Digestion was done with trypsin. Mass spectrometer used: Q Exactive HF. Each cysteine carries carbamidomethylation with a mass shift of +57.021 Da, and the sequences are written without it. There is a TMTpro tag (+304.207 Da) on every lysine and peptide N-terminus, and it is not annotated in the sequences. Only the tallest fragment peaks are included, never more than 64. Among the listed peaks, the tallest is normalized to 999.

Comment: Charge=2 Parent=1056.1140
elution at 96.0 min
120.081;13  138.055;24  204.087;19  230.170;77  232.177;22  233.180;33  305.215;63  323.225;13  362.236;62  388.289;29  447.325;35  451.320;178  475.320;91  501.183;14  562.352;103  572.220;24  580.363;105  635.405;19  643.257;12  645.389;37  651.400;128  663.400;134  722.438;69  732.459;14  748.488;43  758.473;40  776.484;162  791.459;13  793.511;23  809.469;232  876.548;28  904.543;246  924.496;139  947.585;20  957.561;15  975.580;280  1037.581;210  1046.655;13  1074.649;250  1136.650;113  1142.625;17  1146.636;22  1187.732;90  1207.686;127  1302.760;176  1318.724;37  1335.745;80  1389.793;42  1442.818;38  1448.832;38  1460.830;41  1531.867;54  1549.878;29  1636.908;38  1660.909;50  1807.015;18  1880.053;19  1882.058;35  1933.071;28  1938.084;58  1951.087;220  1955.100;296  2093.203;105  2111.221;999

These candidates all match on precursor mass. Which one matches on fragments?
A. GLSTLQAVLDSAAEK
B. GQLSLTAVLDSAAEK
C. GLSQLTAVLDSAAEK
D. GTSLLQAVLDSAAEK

Pick A, GLSTLQAVLDSAAEK. Counting the matched b and y ions gives 27 for A, 19 for B, 23 for C and 23 for D.

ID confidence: 0.99
Ion assignments:
451.320 → y1
580.363 → y2
651.400 → y3
722.438 → y4
809.469 → y5
924.496 → y6
1037.581 → y7
1136.650 → y8
1207.686 → y9
1335.745 → y10
1448.832 → y11
1549.878 → y12
1636.908 → y13
362.236 → b1
475.320 → b2
562.352 → b3
663.400 → b4
776.484 → b5
904.543 → b6
975.580 → b7
1074.649 → b8
1187.732 → b9
1302.760 → b10
1389.793 → b11
1460.830 → b12
1531.867 → b13
1660.909 → b14
791.459 → y5-H2O
1318.724 → y10-NH3
645.389 → b4-H2O
758.473 → b5-H2O
957.561 → b7-H2O
1442.818 → b12-H2O
447.325 → a2
635.405 → a4
748.488 → a5
876.548 → a6
947.585 → a7
1046.655 → a8
2111.221 → precursor
305.215 → tag ion